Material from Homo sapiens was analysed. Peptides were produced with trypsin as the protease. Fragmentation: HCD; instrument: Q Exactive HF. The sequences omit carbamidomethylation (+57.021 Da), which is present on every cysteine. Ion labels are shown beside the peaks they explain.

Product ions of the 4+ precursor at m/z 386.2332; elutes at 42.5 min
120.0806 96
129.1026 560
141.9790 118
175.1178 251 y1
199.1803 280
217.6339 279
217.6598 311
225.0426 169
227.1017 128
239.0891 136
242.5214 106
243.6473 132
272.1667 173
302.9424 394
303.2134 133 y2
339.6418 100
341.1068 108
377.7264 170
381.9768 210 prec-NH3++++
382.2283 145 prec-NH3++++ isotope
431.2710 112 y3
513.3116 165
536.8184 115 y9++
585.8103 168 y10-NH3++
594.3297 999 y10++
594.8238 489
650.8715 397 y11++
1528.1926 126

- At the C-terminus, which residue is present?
  R (arginine).

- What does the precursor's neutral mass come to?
  1540.904 Da, found by subtracting 1.00728 from the m/z and multiplying the difference by 4.

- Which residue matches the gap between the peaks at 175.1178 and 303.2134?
  For a gap of 128.0956, the match is lysine (K), with residue mass 128.0950.

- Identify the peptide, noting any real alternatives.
  KIIDSVRGELQKR, probability 0.99

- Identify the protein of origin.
  Cytoplasmic dynein 1 heavy chain 1 (DYNC1H1, Q14204), residues 2286 to 2298.

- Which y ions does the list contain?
  y1, y2, y3, y9, y10 and y11.

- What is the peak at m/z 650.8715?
  m/z 650.8715 is due to y11++, that is, the last 11 residues (IDSVRGELQKR), charge 2+.

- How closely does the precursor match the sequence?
  m/z calculated: 386.2335. Resulting error: -0.8 ppm.